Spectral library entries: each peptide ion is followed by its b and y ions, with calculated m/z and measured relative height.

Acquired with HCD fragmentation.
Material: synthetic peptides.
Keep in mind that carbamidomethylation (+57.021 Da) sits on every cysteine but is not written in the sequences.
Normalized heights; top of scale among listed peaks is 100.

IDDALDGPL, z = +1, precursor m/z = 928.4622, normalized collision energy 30
415.182:100 <b4>
229.155:78 <y2>
344.145:75 <b3>
286.176:28 <y3>
229.118:19 <b2>
528.266:13 <b5>
514.287:10 <y5>
643.293:10 <b6>
401.203:6 <y4>
132.102:4 <y1>
797.368:4 <b8>
585.324:3 <y6>

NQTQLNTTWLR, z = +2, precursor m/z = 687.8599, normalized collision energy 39
175.119:100 <y1>
1132.611:57 <y9>
790.421:55 <y6>
903.505:52 <y7>
243.109:36 <b2>
676.378:20 <y5>
288.203:16 <y2>
575.330:16 <y4>
344.156:13 <b3>
474.282:11 <y3>
901.437:5 <b8>

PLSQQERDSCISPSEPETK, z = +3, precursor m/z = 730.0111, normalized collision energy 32
989.445:100 <y17^2>
474.256:79 <y4>
787.383:62 <y7>
874.415:44 <y8>
248.160:40 <y2>
211.144:38 <b2>
601.267:29 <b10^2>
1045.987:27 <y18^2>
701.325:19 <b12^2>
394.195:15 <y7^2>
298.176:12 <b3>
881.899:12 <y15^2>
657.809:9 <b11^2>
690.330:9 <y6>
147.113:8 <y1>
945.929:8 <y16^2>
987.499:8 <y9>
603.298:7 <y5>
1401.643:7 <b12>
817.870:6 <y14^2>
1201.527:6 <b10>
1314.611:6 <b11>
437.711:5 <y8^2>
857.889:5 <b15^2>
477.736:4 <b8^2>
753.349:4 <y13^2>
426.235:3 <b4>
521.252:3 <b9^2>
954.464:3 <b8>
1041.496:3 <b9>
1234.562:3 <y11>
683.336:2 <b6>
749.851:2 <b13^2>
970.936:2 <b17^2>
1147.530:2 <y10>

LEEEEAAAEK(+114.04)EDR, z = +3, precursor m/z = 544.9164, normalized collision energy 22
695.808:100 <y11^2>
243.134:40 <b2>
760.329:33 <y12^2>
631.286:13 <y10^2>
861.406:10 <y6>
431.207:8 <y6^2>
661.326:7 <y4>
790.369:7 <y5>
419.188:6 <y3>
566.765:6 <y9^2>
502.244:5 <y8^2>
932.443:5 <y7>
372.177:4 <b3>
395.688:4 <y5^2>
466.725:4 <y7^2>
701.299:4 <b6>
772.336:4 <b7>
290.146:3 <y2>
331.167:3 <y4^2>
843.373:3 <b8>
1003.480:3 <y8>
175.119:2 <y1>
501.219:2 <b4>
630.262:2 <b5>
972.416:1 <b9>

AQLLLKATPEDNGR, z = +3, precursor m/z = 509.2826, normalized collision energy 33
200.103:100 <b2>
687.306:79 <y6>
859.390:53 <y8>
344.156:44 <y6^2>
494.246:40 <y9^2>
346.183:34 <y3>
663.872:29 <y12^2>
788.353:28 <y7>
461.210:22 <y4>
313.187:21 <b3>
550.788:20 <y10^2>
590.253:16 <y5>
987.485:15 <y9>
607.330:13 <y11^2>
175.119:7 <y1>
1100.569:6 <y10>
394.680:4 <y7^2>
232.140:3 <y2>
738.487:3 <b7>
426.271:2 <b4>
839.535:2 <b8>

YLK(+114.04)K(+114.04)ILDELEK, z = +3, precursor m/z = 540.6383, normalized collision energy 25
746.393:100 <y6>
672.380:82 <y9^2>
672.880:50 <b9^2>
633.309:49 <y5>
437.761:30 <b5^2>
277.155:24 <b2>
859.477:22 <y7>
728.922:18 <y10^2>
381.219:17 <b4^2>
494.303:14 <b6^2>
519.293:12 <b3>
551.311:12 <y8^2>
761.430:12 <b4>
551.816:10 <b7^2>
518.282:9 <y4>
874.515:8 <b5>
147.113:7 <y1>
373.700:5 <y6^2>
276.155:4 <y2>
389.239:4 <y3>
737.401:4 <b10^2>
430.242:3 <y7^2>
616.338:2 <b8^2>

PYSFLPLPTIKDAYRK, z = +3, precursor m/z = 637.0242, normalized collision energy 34
546.314:100 <y9^2>
651.382:71 <y11^2>
1091.621:51 <y9>
261.123:44 <b2>
1301.758:34 <y11>
537.314:32 <y4>
707.924:27 <y12^2>
652.341:26 <y5>
348.155:24 <b3>
608.308:23 <b5>
824.975:23 <y14^2>
780.436:20 <y6>
495.224:14 <b4>
781.459:11 <y13^2>
893.520:9 <y7>
906.506:9 <y15^2>
147.113:8 <y1>
602.856:8 <y10^2>
994.568:8 <y8>
390.722:5 <y6^2>
447.264:5 <y7^2>
705.361:5 <b6>
818.445:5 <b7>
1204.705:5 <y10>
497.788:4 <y8^2>
466.277:2 <y3>
303.214:1 <y2>
1414.842:1 <y12>

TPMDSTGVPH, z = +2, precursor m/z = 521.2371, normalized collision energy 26
470.713:100 <y9^2>
156.077:90 <y1>
253.130:83 <y2>
843.367:31 <y8>
712.326:27 <y7>
789.345:24 <b8>
199.108:18 <b2>
597.299:16 <y6>
445.175:10 <b4>
422.187:6 <y8^2>
510.267:6 <y5>
352.198:5 <y3>
409.219:5 <y4>
690.276:5 <b7>
940.419:5 <y9>
330.148:3 <b3>

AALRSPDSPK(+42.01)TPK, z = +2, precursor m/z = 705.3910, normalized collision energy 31
244.166:100 <y2>
1166.616:69 <b11>
711.378:55 <b7>
699.404:34 <y6>
798.410:28 <b8>
1065.569:22 <b10>
345.213:19 <y3>
147.113:14 <y1>
533.288:14 <b10^2>
583.812:9 <b11^2>
612.372:9 <y5>
998.515:9 <y9>
911.483:8 <y8>
412.267:5 <b4>
499.299:5 <b5>
456.245:3 <y8^2>

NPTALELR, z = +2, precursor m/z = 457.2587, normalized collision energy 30
601.367:100 <y5>
702.414:78 <y6>
288.203:74 <y2>
530.330:70 <y4>
417.246:68 <y3>
400.237:49 <y7^2>
212.103:22 <b2>
175.119:19 <y1>
799.467:9 <y7>
265.668:7 <y4^2>
313.151:5 <b3>
301.187:2 <y5^2>

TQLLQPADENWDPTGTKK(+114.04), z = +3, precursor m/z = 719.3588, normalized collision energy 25
745.420:100 <y6>
786.868:88 <y13^2>
230.114:60 <b2>
343.198:47 <b3>
373.214:46 <y6^2>
860.447:31 <y7>
584.340:24 <b5>
963.981:24 <y16^2>
456.282:21 <b4>
907.439:12 <y15^2>
547.320:11 <y4>
850.897:10 <y14^2>
648.367:9 <y5>
1110.543:8 <b10>
1572.729:8 <y13>
1046.526:7 <y8>
261.156:6 <y1>
389.251:6 <y2>
430.727:5 <y7^2>
996.500:4 <b9>
1160.569:4 <y9>
490.298:3 <y3>
752.430:3 <b7>
1411.649:3 <b12>
523.767:2 <y8^2>
580.788:2 <y9^2>
702.823:2 <y11^2>
867.457:2 <b8>
1289.612:2 <y10>
1404.639:2 <y11>
645.310:1 <y10^2>
738.342:1 <y12^2>
1296.622:1 <b11>

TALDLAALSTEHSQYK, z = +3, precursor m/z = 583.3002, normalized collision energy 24
788.404:100 <y14^2>
173.092:57 <b2>
731.862:57 <y13^2>
617.807:34 <y11^2>
674.349:27 <y12^2>
582.288:15 <y10^2>
979.448:12 <y8>
823.923:11 <y15^2>
401.203:9 <b4>
546.770:7 <y9^2>
286.176:6 <b3>
147.113:5 <y1>
490.228:5 <y8^2>
1092.532:5 <y9>
1163.569:5 <y10>
525.267:4 <y4>
892.416:4 <y7>
662.326:3 <y5>
791.368:3 <y6>
310.176:2 <y2>
514.287:2 <b5>
1234.606:2 <y11>
585.324:1 <b6>